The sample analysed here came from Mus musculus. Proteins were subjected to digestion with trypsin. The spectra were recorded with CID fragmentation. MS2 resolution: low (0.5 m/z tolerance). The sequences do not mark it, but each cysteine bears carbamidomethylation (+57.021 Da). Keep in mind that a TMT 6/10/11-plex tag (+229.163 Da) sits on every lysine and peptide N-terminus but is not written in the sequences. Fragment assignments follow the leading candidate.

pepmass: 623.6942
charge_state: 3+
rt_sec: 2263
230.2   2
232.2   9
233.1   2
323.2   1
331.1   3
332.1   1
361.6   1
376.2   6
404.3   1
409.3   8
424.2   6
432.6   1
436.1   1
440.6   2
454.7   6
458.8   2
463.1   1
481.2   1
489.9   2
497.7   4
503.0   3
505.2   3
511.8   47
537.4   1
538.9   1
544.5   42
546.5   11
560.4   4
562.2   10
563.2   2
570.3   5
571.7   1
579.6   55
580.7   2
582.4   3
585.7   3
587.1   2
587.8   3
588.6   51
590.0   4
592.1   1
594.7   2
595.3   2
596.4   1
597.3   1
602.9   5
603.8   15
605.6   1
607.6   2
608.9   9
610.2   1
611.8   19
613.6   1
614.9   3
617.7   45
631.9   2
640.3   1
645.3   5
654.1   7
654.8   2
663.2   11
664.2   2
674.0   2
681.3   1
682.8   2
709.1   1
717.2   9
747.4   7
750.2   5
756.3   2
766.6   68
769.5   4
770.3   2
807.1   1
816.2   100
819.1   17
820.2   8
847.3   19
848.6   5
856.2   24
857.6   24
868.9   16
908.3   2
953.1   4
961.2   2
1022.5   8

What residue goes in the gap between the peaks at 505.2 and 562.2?
Measured gap 57.0 versus residue mass 57.0: a match to glycine (G).

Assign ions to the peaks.
376.2 [y1] | 505.2 [y2] | 562.2 [y3] | 663.2 [y4] | 847.3 [y6] | 424.2 [y6^2+] | 454.7 [b4^2+] | 1022.5 [b5] | 511.8 [b5^2+] | 603.8 [b7^2+] | 747.4 [b10^2+] | 617.7 [precursor-H2O^3+] | 563.2 [y3 M+1] | 664.2 [y4 M+1]

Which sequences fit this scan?
KYGTNPSTGEK
Reliability: 99%

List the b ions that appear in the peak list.
b4, b5, b7 and b10.

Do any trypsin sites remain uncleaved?
Total missed: 1 (after K1).

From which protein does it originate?
RING-type E3 ubiquitin-protein ligase PPIL2 (Ppil2, Q9D787), residues 72 to 82.

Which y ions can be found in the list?
y1, y2, y3, y4 and y6.